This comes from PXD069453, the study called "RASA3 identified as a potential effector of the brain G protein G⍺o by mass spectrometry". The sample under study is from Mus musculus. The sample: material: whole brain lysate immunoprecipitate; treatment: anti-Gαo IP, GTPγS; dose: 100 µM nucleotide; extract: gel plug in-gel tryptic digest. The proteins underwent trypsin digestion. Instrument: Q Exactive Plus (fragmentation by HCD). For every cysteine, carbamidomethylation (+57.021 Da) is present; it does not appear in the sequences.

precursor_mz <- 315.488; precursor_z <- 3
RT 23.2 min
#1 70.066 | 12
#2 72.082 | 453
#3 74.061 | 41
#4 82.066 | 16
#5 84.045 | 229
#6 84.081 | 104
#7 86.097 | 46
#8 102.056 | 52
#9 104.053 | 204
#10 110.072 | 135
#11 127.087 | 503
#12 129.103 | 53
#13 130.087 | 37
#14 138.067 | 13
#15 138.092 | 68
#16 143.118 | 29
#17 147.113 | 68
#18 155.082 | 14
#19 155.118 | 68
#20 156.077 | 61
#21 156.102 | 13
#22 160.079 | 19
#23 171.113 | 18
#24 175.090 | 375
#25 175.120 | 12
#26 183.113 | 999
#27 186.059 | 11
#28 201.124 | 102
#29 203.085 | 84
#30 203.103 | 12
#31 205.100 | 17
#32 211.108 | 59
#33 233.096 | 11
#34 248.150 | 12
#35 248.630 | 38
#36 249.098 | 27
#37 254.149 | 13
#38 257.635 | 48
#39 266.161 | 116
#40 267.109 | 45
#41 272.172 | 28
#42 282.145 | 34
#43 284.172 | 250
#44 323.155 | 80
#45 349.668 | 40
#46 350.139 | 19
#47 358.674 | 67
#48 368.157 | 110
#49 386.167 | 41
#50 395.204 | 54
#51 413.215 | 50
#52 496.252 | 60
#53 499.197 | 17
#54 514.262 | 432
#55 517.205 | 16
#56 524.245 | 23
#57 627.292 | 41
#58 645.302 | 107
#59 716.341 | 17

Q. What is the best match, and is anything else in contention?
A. EVAMTEHK
Certainty: 99%

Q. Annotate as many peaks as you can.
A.
imm V: 72.082
y4+: 514.262
int. AM-CO: 175.090
y2+: 284.172
imm E-H2O: 84.045
imm M: 104.053
imm H: 110.072
y2-H2O+: 266.161
int. TEH: 368.157
y5+: 645.302
imm K-NH3: 84.081
a2+: 201.124
int. AM: 203.085
y5++: 323.155
y1+: 147.113
y6++: 358.674
y4-H2O+: 496.252
b2-H2O+: 211.108
y3-H2O+: 395.204
y1-H2O+: 129.103
a1+: 102.056
y3+: 413.215
y4++: 257.635
int. EH: 267.109
y1++: 74.061
y5-H2O+: 627.292
y6-H2O++: 349.668
y4-H2O++: 248.630
y1-NH3+: 130.087
b3-H2O+: 282.145
int. VA-CO: 143.118
int. EH-H2O: 249.098
int. VA: 171.113
int. MT-CO: 205.100
int. MTEH: 499.197
y6+: 716.341
int. MT: 233.096

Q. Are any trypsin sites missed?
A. None.